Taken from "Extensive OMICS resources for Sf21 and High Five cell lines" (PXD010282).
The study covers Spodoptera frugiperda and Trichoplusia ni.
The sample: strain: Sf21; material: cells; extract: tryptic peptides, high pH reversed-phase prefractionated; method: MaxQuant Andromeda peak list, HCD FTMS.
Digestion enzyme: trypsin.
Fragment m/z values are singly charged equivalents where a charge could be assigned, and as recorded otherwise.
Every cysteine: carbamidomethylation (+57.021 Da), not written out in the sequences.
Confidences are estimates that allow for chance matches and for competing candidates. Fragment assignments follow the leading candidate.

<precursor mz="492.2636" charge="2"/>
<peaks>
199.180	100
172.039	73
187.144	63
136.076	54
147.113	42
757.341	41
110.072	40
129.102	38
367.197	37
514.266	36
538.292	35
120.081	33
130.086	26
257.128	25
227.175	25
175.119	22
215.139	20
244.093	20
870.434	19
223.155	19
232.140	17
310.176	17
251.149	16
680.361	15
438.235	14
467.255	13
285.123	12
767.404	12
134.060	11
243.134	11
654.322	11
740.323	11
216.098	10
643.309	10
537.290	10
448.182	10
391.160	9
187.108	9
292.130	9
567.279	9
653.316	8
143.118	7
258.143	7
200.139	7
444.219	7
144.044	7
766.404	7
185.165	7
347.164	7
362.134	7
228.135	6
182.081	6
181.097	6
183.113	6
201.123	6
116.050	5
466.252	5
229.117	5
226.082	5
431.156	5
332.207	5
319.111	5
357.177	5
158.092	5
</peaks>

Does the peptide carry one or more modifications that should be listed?
No, none to report.

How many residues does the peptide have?
8 amino acid residues.

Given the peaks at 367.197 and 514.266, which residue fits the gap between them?
Difference 147.069, in line with phenylalanine (F) (residue mass 147.068).

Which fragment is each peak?
- y(1) +K, 147.113
- y(2) +Y, 310.176
- y(3) +G, 367.197
- y(4) +F, 514.266
- y(5) +E, 643.309
- y(7) +LN, 870.434
- b(2) +LL, 227.175
- y(1)-H2O, 129.102
- y(1)-NH3, 130.086
- y(6)-NH3, 740.323
- a(2), 199.180
- int. LNE, 357.177
- int. NEF, 391.160
- int. NEFG, 448.182
- imm. F, 120.081
- imm. Y, 136.076

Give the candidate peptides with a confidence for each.
LLNEFGYK
How sure: 99%

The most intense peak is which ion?
Peak at m/z 199.180, assigned a(2): the first 2 residues (LL), charge 1+, minus CO.

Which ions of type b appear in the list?
b2.

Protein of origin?
Heparanase (LOC118262660, A0A2H1VBP0, Spodoptera frugiperda), residues 225 to 232.